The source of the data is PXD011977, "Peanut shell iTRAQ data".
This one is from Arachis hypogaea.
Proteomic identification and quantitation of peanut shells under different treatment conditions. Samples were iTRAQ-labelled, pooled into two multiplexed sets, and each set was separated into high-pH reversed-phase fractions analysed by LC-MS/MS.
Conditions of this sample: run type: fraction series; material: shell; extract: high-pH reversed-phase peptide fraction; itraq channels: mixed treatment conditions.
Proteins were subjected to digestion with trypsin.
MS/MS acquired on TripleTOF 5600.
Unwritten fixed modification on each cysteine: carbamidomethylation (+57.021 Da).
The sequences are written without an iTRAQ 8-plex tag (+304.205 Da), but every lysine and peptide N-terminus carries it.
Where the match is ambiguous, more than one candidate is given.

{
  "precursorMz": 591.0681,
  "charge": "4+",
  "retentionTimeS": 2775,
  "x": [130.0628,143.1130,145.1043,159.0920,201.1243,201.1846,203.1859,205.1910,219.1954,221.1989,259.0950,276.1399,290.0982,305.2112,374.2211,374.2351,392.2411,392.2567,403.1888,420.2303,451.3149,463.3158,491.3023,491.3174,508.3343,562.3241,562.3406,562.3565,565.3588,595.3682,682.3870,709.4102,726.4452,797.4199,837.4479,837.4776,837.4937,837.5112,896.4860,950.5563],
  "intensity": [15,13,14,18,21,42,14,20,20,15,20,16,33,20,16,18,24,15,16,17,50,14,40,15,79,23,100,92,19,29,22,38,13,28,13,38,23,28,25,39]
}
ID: SVAFQLISSDIVDSSGK
Reliability: 99%
Chemical formula: C90[13C]14H173N25[15N]2O34 | Mass error: -26.0 ppm | Share of listed intensity explained: 49% | Source protein: Lipoxygenase (Ahy_A09g046047, A0A445BNU6) | Residues the ladder does not order: I7-I11
Fragment matches: 290.0982 int(SSD), 305.2112 whole tag, 392.2411 b_1, 451.3149 y_1, 463.3158 a_2, 491.3174 b_2, 508.3343 y_2, 562.3565 b_3, 595.3682 y_3, 682.3870 y_4, 709.4102 b_4, 797.4199 y_5, 837.4776 b_5, 896.4860 y_6, 950.5563 b_6